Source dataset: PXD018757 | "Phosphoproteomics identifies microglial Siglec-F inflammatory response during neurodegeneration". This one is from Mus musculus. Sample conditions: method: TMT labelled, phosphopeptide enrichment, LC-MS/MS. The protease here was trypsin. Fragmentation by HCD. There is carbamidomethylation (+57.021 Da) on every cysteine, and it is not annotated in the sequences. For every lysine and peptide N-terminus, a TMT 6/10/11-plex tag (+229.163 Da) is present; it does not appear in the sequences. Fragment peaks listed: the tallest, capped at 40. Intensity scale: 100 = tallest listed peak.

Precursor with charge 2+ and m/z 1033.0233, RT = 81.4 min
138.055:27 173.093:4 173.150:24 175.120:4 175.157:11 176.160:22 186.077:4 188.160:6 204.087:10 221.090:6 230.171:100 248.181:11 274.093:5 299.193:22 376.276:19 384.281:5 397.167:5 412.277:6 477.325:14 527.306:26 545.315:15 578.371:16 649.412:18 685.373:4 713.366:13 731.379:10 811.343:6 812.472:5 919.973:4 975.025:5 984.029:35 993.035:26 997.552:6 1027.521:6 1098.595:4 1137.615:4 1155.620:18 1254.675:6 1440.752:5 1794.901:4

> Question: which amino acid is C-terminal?
Lysine (K)

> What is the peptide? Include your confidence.
S[Phospho]LDGEVGTGQYATTK
Reliability: 99%

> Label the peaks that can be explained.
[(376.276, "y1"), (477.325, "y2"), (578.371, "y3"), (649.412, "y4"), (812.472, "y5"), (997.552, "y7"), (1098.595, "y8"), (1155.620, "y9"), (1254.675, "y10"), (1440.752, "y12"), (397.167, "b1"), (811.343, "b5"), (1137.615, "y9-H2O"), (412.277, "b2-H3PO4"), (527.306, "b3-H3PO4"), (713.366, "b5-H3PO4"), (1027.521, "b9-H3PO4"), (984.029, "precursor-H3PO4(2+)"), (230.171, "tag ion")]

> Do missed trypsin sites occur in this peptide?
None were missed.

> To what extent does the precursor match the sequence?
The calculated m/z equals 1033.0164; accordingly, the error equals +6.7 ppm.

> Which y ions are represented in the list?
y1, y2, y3, y4, y5, y7, y8, y9, y10 and y12.